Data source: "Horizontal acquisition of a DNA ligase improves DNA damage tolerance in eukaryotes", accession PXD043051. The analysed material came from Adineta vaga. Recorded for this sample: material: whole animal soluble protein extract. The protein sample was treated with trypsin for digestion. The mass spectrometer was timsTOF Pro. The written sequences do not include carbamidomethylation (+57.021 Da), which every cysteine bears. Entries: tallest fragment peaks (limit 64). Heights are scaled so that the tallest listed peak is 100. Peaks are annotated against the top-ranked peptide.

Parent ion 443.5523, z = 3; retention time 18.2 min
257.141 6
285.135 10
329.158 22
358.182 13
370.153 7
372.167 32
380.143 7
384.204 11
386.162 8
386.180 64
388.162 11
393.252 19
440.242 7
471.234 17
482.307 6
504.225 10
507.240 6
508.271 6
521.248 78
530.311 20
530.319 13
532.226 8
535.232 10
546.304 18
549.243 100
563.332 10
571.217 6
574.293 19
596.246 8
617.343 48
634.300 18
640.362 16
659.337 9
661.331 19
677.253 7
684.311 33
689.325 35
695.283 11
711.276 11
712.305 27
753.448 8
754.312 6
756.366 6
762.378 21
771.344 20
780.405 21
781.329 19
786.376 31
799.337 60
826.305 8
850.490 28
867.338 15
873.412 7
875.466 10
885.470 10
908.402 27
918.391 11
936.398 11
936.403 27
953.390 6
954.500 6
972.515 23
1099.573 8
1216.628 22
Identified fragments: y4-NH3++ at 257.141 | b3 at 329.158 | a4 at 358.182 | int(YSH-H2O) at 370.153 | int(SHF) at 372.167 | int(HFV) at 384.204 | b4 at 386.180 | int(YSH) at 388.162 | y3 at 393.252 | int(SHFV) at 471.234 | a5 at 521.248 | y4 at 530.311 | int(YSHF) at 535.232 | b5 at 549.243 | y5 at 617.343 | a6 at 684.311 | b6-NH3 at 695.283 | b6 at 712.305 | a7 at 771.344 | y6 at 780.405 | b7-H2O at 781.329 | b7 at 799.337 | a8 at 908.402 | b8-H2O at 918.391 | b8 at 936.398
Assignment: RGDGYYSHFVK
Confidence in the match: 99%
PTMs: none
Precursor mass error: +3.1 ppm
Explained intensity: 58%
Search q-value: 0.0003